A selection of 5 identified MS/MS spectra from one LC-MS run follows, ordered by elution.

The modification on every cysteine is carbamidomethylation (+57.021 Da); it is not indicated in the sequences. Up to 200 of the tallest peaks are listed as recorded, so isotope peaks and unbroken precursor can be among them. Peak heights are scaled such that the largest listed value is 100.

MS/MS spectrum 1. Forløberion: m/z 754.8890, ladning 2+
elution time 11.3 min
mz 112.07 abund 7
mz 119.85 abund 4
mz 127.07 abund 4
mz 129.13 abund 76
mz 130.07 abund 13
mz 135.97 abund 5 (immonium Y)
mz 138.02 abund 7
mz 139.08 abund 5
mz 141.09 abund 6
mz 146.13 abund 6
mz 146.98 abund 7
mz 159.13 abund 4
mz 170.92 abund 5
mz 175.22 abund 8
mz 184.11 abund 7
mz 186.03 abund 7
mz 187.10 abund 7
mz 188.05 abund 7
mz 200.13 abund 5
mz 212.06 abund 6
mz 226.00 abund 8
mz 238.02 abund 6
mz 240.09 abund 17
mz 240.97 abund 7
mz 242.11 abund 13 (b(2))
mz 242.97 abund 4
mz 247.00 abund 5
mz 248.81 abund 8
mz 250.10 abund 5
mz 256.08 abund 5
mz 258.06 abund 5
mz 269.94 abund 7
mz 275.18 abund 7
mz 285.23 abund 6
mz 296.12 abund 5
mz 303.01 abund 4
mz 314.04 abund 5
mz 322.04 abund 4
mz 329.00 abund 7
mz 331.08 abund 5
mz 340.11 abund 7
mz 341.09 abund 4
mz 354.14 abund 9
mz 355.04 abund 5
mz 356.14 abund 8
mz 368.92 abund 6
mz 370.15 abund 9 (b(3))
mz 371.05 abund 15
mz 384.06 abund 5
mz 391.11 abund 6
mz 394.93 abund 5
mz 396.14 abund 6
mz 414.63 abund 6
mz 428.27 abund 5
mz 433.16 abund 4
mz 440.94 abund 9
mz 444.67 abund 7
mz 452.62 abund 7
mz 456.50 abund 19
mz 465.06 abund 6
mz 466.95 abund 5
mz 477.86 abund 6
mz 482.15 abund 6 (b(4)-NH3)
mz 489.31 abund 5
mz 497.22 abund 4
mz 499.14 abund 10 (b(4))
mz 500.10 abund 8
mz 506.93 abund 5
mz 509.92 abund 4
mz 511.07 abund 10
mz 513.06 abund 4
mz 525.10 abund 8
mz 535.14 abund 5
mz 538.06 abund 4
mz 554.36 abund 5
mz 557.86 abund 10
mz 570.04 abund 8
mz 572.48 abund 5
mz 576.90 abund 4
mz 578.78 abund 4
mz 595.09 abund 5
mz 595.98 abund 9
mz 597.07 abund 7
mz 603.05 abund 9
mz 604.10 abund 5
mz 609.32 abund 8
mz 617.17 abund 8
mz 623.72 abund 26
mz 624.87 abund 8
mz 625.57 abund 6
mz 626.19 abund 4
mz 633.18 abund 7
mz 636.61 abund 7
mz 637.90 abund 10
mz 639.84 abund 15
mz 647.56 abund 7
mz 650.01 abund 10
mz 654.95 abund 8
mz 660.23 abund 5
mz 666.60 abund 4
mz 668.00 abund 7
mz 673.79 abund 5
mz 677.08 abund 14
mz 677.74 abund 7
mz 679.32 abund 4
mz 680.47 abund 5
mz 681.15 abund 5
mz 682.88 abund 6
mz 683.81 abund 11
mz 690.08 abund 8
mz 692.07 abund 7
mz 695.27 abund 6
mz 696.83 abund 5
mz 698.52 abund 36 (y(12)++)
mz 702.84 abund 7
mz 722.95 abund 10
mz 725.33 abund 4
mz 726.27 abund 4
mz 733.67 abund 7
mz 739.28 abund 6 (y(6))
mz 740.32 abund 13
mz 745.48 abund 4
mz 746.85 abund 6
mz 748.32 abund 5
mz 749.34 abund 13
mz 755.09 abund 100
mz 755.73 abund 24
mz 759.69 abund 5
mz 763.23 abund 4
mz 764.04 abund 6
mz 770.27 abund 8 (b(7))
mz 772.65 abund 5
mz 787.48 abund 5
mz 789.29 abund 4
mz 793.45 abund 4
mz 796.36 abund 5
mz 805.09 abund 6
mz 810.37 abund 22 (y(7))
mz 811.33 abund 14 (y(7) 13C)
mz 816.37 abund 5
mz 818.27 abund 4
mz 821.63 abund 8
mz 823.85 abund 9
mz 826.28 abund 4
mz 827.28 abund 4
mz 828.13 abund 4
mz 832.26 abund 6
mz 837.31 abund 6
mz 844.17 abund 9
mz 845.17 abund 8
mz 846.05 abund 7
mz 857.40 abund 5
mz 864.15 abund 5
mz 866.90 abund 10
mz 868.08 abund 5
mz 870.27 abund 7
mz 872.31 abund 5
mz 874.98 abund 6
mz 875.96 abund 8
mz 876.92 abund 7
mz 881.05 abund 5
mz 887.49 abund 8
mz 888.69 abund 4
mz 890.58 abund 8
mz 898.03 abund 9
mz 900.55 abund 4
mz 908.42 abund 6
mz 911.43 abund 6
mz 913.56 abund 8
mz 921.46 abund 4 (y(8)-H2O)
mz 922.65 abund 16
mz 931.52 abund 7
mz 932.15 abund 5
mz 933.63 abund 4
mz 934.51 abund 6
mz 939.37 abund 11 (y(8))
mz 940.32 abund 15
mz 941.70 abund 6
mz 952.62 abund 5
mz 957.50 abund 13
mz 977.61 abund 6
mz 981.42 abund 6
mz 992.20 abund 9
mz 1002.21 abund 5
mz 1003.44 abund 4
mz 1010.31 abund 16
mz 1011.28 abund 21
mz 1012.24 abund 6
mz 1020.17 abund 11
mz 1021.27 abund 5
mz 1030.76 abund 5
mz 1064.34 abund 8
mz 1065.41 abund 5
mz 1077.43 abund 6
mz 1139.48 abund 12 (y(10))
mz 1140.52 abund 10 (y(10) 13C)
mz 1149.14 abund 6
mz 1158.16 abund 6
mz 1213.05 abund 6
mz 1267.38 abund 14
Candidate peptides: {"LKQEAEATATQYR": "99%"}
Elemental formula: C64H105N19O23; Share of listed intensity explained: 10%

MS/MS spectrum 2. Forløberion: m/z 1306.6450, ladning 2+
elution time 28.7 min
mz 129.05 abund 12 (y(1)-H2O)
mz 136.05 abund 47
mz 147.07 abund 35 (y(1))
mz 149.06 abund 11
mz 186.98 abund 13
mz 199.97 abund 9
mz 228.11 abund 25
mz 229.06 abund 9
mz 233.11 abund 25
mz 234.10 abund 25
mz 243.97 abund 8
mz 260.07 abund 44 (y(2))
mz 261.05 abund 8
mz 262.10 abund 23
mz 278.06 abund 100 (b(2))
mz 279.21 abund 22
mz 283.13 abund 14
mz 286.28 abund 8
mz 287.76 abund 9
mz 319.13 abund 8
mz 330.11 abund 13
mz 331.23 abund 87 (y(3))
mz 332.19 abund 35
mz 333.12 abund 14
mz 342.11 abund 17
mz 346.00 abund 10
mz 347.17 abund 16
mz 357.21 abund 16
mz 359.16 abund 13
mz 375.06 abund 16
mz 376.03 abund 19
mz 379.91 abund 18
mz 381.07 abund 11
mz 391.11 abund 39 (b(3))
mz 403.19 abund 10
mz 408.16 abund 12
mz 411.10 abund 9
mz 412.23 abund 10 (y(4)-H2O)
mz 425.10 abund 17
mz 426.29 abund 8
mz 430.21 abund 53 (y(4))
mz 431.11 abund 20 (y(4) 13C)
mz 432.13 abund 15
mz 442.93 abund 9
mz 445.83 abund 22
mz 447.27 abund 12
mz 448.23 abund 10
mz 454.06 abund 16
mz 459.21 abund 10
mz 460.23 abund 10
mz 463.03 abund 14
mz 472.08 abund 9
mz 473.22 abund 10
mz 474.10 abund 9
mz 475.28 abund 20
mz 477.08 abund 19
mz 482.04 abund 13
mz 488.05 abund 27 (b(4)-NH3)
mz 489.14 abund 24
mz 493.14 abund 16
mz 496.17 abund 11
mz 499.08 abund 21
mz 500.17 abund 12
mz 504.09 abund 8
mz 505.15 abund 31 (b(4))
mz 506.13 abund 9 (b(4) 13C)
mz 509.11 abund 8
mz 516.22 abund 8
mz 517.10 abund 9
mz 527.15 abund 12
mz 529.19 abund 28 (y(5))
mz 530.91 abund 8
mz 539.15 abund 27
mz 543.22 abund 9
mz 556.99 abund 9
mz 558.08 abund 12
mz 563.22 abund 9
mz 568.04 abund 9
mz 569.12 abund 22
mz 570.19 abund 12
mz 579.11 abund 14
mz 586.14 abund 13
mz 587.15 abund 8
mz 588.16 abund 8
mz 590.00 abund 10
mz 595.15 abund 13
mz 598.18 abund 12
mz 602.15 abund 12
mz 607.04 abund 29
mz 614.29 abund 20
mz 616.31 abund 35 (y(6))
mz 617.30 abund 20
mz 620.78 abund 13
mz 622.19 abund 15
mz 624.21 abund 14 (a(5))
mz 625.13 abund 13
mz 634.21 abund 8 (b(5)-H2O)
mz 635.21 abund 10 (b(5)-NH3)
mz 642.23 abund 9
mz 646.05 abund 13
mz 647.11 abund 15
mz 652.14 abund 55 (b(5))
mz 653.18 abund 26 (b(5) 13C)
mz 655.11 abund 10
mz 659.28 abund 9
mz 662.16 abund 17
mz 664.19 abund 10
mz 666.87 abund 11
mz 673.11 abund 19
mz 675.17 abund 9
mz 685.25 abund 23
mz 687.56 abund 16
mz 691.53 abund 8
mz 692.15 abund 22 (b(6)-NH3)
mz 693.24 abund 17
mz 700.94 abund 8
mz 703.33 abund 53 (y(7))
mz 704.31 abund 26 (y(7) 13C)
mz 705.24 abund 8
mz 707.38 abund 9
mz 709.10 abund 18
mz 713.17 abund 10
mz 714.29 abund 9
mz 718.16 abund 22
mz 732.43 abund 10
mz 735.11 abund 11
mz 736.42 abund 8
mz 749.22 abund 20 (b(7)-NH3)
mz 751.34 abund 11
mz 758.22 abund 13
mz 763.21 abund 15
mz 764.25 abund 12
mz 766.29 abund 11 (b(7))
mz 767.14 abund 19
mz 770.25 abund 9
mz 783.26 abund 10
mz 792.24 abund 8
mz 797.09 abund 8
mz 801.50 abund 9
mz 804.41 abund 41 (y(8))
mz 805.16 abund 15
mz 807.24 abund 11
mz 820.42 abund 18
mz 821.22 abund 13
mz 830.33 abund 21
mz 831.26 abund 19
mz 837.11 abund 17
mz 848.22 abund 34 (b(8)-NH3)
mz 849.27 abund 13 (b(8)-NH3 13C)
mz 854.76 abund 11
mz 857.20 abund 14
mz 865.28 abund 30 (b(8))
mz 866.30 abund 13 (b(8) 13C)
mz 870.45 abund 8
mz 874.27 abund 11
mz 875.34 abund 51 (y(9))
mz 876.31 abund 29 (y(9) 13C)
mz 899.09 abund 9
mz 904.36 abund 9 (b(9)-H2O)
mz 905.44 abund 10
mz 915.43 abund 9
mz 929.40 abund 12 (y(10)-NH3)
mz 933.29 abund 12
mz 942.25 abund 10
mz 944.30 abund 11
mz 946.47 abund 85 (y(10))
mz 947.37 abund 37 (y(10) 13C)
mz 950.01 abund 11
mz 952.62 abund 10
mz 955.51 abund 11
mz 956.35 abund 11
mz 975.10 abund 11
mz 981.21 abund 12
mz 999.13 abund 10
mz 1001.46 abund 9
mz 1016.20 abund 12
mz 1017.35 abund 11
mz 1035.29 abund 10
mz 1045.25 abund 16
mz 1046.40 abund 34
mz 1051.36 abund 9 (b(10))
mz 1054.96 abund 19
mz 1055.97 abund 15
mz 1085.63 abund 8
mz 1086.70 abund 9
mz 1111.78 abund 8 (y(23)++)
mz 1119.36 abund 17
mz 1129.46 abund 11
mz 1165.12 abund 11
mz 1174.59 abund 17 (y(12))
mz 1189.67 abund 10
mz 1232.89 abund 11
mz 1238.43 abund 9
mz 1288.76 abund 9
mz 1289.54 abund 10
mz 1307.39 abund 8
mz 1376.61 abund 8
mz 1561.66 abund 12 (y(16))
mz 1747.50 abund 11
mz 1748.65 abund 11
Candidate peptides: {"YNINFGGVGEGESNEVAATSSVVAIK": "99%"}
Elemental formula: C113H178N30O41; Share of listed intensity explained: 35%

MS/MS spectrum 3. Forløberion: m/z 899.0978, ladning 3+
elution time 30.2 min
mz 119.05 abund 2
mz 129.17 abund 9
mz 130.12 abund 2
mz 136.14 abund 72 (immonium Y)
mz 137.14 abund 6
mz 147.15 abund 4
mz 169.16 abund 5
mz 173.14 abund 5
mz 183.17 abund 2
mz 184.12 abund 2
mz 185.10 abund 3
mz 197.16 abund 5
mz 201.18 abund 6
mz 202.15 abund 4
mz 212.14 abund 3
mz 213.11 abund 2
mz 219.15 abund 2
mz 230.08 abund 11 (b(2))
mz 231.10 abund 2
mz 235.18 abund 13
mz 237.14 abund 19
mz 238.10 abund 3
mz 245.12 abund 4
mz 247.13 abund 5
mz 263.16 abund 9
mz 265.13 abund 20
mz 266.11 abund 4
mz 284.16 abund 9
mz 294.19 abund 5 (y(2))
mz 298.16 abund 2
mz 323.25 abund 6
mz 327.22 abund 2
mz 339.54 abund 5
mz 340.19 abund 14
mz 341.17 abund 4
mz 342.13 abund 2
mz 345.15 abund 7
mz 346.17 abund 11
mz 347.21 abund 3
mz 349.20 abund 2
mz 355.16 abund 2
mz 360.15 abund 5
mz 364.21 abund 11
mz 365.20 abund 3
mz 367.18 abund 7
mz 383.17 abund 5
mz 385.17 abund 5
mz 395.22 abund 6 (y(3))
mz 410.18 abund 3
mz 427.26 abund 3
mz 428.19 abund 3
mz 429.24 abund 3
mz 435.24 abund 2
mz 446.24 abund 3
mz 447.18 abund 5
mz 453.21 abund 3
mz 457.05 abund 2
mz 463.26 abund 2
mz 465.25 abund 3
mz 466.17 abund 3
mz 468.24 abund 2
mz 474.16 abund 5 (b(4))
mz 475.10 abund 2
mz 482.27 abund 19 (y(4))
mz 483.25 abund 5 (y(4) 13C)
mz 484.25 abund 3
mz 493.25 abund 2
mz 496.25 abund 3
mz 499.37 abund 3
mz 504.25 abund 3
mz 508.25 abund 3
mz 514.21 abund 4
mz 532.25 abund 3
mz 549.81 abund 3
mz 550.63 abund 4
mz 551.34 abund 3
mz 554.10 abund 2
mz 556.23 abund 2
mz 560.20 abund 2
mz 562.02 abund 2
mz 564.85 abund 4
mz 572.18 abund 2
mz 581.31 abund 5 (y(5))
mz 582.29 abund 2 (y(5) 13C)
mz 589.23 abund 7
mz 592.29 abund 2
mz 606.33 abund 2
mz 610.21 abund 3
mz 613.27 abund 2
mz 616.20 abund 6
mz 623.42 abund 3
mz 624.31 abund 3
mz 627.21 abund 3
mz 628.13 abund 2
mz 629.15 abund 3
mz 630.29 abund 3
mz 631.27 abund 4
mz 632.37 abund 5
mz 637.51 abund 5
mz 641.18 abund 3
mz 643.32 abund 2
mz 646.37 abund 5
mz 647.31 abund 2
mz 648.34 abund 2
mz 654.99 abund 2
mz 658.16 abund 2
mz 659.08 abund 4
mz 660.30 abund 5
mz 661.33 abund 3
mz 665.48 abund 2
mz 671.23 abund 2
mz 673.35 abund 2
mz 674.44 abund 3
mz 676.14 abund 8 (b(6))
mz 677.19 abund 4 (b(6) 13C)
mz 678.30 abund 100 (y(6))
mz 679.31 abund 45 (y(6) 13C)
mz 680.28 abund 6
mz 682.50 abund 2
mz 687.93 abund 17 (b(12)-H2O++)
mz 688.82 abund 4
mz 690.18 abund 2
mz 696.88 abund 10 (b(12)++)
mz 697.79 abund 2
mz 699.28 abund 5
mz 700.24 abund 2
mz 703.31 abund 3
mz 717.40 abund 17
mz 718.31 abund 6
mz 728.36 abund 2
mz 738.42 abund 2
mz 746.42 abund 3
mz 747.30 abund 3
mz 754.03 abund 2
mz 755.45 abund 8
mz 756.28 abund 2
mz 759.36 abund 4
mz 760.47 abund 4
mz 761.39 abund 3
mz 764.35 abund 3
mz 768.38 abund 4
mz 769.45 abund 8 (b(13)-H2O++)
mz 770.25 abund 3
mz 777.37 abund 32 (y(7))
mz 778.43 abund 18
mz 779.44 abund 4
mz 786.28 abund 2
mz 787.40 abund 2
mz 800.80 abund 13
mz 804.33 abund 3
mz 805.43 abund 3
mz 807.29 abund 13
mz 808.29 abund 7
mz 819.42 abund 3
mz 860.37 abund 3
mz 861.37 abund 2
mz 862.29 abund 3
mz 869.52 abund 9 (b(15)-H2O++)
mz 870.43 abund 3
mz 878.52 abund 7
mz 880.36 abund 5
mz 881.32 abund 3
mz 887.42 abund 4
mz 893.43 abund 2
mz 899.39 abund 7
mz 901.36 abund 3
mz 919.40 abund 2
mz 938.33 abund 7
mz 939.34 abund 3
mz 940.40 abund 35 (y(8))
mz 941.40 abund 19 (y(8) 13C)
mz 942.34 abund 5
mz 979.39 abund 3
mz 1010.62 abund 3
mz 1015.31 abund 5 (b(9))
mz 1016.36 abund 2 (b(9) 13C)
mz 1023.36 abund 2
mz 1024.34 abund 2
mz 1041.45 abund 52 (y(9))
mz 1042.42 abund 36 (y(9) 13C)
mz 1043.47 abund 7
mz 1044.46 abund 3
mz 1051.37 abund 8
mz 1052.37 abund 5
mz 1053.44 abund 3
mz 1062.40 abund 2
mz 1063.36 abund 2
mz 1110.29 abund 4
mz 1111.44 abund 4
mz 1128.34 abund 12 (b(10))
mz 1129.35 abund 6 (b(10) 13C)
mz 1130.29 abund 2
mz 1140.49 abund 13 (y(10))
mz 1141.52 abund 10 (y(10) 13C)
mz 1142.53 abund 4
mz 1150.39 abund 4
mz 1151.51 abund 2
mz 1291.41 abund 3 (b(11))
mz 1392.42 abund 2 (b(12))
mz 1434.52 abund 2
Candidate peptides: {"NDDEDSPNKLYTYVTYVPVSTFK": "99%"}
Elemental formula: C122H179N27O42; Share of listed intensity explained: 44%

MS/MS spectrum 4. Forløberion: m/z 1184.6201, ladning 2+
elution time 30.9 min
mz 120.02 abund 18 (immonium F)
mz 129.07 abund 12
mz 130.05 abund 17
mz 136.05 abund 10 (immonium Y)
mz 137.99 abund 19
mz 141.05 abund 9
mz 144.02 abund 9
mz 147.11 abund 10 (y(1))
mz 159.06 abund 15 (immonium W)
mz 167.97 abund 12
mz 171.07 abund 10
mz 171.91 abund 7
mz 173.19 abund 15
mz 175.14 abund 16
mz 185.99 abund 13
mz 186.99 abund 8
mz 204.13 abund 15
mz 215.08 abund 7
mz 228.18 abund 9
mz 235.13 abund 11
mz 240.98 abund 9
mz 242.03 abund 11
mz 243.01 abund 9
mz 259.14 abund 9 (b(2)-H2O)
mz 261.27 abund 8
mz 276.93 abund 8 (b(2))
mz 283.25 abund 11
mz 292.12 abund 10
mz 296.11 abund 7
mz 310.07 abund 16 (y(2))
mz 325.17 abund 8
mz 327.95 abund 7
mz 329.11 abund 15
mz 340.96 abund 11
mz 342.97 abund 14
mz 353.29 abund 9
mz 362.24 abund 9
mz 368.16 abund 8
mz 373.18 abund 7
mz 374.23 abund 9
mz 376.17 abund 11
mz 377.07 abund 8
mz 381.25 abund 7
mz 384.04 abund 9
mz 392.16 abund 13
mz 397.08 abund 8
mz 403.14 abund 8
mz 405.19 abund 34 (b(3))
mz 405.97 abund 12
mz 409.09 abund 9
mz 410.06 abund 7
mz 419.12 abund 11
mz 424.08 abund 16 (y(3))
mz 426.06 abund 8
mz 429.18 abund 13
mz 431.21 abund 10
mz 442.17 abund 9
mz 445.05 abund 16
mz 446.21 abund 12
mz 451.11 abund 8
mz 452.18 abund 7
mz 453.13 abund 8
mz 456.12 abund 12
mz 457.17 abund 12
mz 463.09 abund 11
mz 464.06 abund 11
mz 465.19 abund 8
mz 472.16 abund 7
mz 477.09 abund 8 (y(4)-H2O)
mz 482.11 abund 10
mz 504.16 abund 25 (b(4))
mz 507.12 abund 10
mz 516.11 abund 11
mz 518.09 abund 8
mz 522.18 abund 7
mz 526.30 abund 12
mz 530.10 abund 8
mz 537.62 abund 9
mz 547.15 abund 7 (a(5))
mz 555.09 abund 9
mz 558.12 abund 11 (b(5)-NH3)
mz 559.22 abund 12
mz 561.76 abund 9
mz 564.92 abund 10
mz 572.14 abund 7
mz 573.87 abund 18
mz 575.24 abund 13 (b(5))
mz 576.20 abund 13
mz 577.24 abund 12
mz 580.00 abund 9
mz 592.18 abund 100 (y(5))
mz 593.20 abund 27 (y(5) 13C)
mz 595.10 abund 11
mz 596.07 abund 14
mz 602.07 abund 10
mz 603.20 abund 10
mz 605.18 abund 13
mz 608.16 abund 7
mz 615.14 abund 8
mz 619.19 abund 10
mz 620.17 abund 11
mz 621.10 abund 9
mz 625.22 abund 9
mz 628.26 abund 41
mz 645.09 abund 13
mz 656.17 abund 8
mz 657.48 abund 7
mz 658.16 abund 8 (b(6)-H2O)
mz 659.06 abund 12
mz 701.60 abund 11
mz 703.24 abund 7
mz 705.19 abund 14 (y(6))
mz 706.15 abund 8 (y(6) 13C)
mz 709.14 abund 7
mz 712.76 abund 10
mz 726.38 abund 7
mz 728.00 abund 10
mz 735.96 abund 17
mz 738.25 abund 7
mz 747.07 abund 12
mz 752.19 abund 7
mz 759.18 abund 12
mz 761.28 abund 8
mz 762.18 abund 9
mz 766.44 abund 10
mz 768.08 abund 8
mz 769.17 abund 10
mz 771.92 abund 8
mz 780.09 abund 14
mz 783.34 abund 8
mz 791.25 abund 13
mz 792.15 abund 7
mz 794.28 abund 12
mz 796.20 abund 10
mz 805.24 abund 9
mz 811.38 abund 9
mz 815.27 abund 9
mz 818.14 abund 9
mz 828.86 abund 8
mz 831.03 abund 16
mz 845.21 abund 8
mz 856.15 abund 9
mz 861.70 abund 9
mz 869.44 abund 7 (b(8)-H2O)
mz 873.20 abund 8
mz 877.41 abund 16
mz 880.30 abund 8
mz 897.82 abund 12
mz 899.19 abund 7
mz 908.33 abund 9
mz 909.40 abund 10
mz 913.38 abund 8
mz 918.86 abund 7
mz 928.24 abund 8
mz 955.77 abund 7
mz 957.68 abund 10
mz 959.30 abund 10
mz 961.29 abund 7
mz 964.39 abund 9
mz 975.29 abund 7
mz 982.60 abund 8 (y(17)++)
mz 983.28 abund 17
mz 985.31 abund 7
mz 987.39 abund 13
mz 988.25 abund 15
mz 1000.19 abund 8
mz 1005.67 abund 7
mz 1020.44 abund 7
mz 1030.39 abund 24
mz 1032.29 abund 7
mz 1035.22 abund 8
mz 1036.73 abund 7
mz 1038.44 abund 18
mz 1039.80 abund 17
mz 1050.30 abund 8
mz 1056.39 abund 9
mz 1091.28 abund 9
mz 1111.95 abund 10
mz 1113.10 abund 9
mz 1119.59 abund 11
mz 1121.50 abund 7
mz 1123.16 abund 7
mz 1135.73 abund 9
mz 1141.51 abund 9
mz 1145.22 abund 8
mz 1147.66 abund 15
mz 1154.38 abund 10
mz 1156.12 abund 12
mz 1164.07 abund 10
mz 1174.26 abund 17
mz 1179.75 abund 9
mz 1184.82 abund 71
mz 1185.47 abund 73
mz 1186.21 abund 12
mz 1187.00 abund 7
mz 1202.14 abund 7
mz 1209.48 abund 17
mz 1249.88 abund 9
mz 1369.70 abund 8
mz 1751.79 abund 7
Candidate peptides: {"LYQVATNPFKDWSILPANYK": "90%"}
Elemental formula: C113H166N26O30; Share of listed intensity explained: 16%

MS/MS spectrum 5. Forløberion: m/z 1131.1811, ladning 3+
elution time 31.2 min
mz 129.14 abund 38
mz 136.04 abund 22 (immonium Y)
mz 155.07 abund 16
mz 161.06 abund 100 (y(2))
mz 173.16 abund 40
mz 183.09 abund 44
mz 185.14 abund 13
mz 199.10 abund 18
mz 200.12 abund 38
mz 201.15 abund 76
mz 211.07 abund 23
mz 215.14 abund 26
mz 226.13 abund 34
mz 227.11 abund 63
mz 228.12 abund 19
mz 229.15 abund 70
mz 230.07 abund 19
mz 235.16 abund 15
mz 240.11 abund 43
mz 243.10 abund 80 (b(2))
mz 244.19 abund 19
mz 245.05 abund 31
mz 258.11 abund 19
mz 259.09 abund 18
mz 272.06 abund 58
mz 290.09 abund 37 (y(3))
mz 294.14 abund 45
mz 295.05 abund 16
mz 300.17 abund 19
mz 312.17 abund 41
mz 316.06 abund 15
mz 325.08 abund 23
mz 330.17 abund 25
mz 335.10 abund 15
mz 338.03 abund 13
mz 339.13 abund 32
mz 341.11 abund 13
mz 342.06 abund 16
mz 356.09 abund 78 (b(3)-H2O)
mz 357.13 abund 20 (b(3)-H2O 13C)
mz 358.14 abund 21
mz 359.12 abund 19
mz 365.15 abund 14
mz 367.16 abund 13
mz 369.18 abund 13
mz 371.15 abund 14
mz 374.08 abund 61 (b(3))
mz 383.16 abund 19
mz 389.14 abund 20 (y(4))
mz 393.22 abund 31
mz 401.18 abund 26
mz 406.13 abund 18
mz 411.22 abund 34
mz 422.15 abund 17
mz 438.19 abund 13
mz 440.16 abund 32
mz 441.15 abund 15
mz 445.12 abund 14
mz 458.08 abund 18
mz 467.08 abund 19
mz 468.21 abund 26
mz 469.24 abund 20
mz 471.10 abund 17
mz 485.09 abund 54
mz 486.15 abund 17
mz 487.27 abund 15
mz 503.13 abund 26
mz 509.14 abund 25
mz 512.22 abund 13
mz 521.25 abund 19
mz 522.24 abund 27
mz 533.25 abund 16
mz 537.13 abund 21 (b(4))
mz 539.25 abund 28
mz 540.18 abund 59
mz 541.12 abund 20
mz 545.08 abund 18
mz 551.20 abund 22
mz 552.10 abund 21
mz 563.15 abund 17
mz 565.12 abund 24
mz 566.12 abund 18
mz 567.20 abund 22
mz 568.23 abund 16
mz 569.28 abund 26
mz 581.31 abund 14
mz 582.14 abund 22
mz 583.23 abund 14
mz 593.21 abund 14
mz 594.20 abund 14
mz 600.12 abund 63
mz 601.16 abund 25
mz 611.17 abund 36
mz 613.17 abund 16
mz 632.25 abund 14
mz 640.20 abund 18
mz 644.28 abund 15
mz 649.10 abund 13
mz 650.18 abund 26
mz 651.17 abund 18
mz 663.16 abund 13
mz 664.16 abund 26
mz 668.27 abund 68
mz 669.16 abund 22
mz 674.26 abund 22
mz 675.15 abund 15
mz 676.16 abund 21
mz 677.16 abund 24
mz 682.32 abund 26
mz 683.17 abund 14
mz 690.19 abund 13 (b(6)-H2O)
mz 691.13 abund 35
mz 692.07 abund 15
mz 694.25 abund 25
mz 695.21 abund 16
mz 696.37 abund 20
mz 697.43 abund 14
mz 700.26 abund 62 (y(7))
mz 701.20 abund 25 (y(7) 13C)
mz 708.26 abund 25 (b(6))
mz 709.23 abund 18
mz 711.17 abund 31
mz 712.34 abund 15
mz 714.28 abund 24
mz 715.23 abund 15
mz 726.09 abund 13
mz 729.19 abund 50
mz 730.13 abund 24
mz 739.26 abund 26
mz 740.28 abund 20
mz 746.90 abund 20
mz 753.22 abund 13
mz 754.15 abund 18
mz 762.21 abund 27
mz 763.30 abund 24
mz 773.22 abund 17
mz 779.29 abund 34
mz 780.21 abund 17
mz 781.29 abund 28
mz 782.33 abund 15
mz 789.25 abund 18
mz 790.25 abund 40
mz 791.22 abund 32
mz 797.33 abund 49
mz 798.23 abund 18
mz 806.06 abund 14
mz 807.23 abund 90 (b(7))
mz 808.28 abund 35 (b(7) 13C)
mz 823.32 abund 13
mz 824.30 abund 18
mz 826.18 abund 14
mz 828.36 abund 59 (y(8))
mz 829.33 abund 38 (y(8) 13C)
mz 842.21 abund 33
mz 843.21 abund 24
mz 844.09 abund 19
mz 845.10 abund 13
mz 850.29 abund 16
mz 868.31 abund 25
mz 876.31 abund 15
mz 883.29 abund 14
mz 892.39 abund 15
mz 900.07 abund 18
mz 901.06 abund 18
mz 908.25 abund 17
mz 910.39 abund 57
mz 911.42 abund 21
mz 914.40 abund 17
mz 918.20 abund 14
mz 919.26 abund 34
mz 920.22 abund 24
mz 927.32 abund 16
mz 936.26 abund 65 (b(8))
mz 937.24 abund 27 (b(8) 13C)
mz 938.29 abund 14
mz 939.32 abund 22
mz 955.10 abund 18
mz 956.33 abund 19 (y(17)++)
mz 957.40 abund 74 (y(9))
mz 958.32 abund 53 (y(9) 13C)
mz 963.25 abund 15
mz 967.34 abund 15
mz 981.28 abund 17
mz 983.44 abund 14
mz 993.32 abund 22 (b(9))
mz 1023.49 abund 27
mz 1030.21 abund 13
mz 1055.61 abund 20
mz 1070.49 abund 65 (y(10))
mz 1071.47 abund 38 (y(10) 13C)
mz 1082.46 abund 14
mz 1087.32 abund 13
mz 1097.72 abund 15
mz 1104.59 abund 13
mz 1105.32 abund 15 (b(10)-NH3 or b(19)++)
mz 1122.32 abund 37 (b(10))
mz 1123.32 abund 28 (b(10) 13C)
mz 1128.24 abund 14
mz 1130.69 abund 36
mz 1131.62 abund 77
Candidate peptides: {"IEMYGNVEGEENDPEEEDELIEKPLTVEAA": "99%"}
Elemental formula: C144H223N33O59S; Share of listed intensity explained: 23%

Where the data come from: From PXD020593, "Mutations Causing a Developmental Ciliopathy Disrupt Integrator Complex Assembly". Species listed for the study: Drosophila melanogaster and Homo sapiens. Sample conditions: strain: S2. The peptides come from proteins digested with trypsin. Spectra were acquired on Orbitrap Fusion. Fragment masses are of low resolution, good to about 0.5 m/z.